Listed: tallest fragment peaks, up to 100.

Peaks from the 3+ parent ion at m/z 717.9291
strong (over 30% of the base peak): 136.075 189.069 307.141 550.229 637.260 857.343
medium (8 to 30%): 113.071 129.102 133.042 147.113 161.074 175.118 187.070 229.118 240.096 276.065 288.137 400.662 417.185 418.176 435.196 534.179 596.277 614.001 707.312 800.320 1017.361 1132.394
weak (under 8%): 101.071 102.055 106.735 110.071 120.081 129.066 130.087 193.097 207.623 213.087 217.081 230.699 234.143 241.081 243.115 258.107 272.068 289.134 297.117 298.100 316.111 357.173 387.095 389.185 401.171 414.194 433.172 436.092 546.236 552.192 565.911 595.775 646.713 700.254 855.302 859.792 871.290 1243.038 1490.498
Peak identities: y1 147.11, y2 307.14, y3 435.20, y4 550.23, y5 637.26, y6 800.32, y6(2+) 400.66, y7 857.34, y8 1017.36, y9 1132.39, y10(2+) 646.71, b2 189.07, b3 288.14, b4 417.19, y1-H2O 129.10, y1-NH3 130.09, y2-H2O 289.13, y3-NH3 418.18, y14-NH3(2+) 859.79, a2 161.07, a4 389.19, int. GE 187.07, int. VE 229.12, int. EQ-H2O 240.10, int. EQ 258.11, int. C[+57.0215]D 276.07, int. GEE-H2O 298.10, int. GEE 316.11, int. VEQ 357.17, int. VEQG 414.19, int. C[+57.0215]DC[+57.0215] 436.09, immonium Q 101.07, immonium E 102.06, immonium C(cam) 133.04, immonium Y 136.08
Putative peptide: GMVEQGEEC[+57.0215]DC[+57.0215]GYSDQC[+57.0215]K (firm, 99%)
Precursor error: +0.2 ppm; Explained intensity: 78%; Bonds covered: 13 of 17; Protein match: Disintegrin and metalloproteinase domain-containing protein 10 (ADAM10, O14672); Location: 463-480; Protein's organism: Homo sapiens; Observed mass: 2150.765 Da

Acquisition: Material from Homo sapiens was analysed. Sample conditions: material: colorectal tissue, microdissected cells (FFPE); clinical group: normal mucosa. The technique used to fragment the peptides was HCD.